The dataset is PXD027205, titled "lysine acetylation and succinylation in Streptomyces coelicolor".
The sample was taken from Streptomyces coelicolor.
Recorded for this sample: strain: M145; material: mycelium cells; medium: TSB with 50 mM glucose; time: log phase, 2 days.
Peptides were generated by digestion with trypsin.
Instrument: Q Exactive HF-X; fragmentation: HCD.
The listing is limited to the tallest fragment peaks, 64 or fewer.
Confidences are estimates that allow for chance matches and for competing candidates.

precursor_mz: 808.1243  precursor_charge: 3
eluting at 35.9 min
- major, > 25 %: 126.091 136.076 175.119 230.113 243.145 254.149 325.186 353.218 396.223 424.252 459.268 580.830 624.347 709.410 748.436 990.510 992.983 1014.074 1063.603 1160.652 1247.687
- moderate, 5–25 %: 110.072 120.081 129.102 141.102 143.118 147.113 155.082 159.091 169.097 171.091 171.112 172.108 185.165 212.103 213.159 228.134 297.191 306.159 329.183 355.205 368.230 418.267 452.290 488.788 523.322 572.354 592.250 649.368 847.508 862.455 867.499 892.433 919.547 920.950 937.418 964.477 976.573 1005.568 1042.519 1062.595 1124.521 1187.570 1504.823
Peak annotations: 175.119 (y1) | 459.268 (y4) | 572.354 (y5) | 709.410 (y6) | 355.205 (y6++) | 919.547 (y8) | 976.573 (y9) | 488.788 (y9++) | 1063.603 (y10) | 1160.652 (y11) | 580.830 (y11++) | 1247.687 (y12) | 624.347 (y12++) | 1504.823 (y15) | 1014.074 (y21++) | 169.097 (b2) | 396.223 (b4) | 649.368 (b7) | 325.186 (b7++) | 748.436 (b8) | 847.508 (b9) | 424.252 (b9++) | 1005.568 (b11) | 1062.595 (b12) | 141.102 (a2) | 368.230 (a4) | 155.082 (PG internal) | 171.112 (VA internal) | 228.134 (GK(ac) internal) | 254.149 (PGV internal) | 329.183 (ASGL internal) | 353.218 (PGVV internal) | 452.290 (PGVVV internal) | 523.322 (PGVVVA internal) | 110.072 (imm. H) | 126.091 (imm. K(ac)-NH3) | 143.118 (imm. K(ac))
Hits:
  APGK(ac)PGVVVASGLSPSGPIHLGNLR (very likely, 95%)
Molecular formula: C108H180N32O31; Mass error: +0.8 ppm; Backbone bonds with an ion: 17 of 24; Source protein: Lysine--tRNA ligase (lysS, Q9X895); Residues: 29-53; Neutral mass: 2421.351 Da; Residues the ladder does not order: A1-P2, G3-K4, P5-V7, P18-I19, G22-L24